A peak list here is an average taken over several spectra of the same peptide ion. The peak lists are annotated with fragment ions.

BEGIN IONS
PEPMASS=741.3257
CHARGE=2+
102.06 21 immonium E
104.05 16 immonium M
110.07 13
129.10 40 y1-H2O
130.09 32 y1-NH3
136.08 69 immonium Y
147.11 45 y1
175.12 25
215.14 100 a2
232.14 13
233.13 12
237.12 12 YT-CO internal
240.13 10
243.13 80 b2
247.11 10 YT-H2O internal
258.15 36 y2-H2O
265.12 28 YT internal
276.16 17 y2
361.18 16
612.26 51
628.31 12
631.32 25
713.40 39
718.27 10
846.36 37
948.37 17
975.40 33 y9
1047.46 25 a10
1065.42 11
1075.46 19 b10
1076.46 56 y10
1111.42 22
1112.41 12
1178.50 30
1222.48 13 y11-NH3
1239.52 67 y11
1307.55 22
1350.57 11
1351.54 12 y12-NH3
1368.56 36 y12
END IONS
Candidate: IEYTESTSAAMEK, carrying a sodium ion in place of a proton (+21.982 Da) at an undetermined site
Reliability: confident

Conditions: The sample was sourced from Escherichia coli. Peptides were fragmented with HCD.